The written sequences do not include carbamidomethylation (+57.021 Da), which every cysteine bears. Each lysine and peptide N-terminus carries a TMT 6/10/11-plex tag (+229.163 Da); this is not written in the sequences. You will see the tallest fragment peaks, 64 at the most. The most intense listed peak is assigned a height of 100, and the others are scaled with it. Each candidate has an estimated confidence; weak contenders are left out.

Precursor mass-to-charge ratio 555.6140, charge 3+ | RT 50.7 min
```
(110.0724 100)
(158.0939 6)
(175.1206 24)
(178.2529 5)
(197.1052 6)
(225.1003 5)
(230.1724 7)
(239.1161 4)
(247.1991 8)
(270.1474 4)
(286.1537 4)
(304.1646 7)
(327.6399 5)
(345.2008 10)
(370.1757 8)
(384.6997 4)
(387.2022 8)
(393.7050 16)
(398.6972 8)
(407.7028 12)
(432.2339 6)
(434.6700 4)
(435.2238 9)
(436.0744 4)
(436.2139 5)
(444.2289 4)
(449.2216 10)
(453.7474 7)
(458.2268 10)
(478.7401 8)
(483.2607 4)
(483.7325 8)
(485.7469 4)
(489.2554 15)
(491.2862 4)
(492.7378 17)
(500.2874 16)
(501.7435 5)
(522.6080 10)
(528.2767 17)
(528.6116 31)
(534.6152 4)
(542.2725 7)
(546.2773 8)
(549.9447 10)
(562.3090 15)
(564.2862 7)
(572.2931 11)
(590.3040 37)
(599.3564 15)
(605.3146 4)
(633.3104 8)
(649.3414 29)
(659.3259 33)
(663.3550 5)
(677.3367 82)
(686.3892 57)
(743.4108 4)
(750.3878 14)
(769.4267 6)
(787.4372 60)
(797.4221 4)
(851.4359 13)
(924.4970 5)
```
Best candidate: DSGTSHTSVLM[Oxidation]ER - 99%
Modifications: oxidation on M11
Chemical formula: C64[13C]4H114N19[15N]O26S
Calculated mass: 1663.8038 Da
Error: +9.8 ppm
Explained intensity: 77%
Bonds covered: 11 of 12
Species: Desulfitobacterium hafniense
Measured neutral mass: 1663.820 Da
Residues whose order the peaks leave open: L10-M11
Identified fragments: 110.0724 (H immonium) | 158.0939 (y1-NH3) | 175.1206 (y1) | 197.1052 (int SH-CO) | 225.1003 (int SH) | 230.1724 (cleaved tag) | 239.1161 (int HT) | 286.1537 (y2-H2O) | 304.1646 (y2) | 345.2008 (b1) | 387.2022 (y3-CH4SO) | 398.6972 (b6-H2O^2+) | 407.7028 (b6^2+) | 432.2339 (b2) | 449.2216 (b7-H2O^2+) | 458.2268 (b7^2+) | 485.7469 (y8-H2O^2+) | 489.2554 (b3) | 492.7378 (b8-H2O^2+) | 500.2874 (y4-CH4SO) | 501.7435 (b8^2+) | 542.2725 (b9-H2O^2+) | 546.2773 (y4-H2O) | 562.3090 (a4) | 564.2862 (y4) | 572.2931 (b4-H2O) | 590.3040 (b4) | 599.3564 (y5-CH4SO) | 649.3414 (a5) | 659.3259 (b5-H2O) | 663.3550 (y5) | 677.3367 (b5) | 686.3892 (y6-CH4SO) | 750.3878 (y6) | 787.4372 (y7-CH4SO) | 851.4359 (y7) | 924.4970 (y8-CH4SO)

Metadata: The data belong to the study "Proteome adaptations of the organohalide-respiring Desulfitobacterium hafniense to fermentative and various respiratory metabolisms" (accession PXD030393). Sampled organism(s): Desulfitobacterium hafniense DCB-2. The digesting enzyme was trypsin. Spectra were recorded on Orbitrap Fusion Lumos using HCD fragmentation.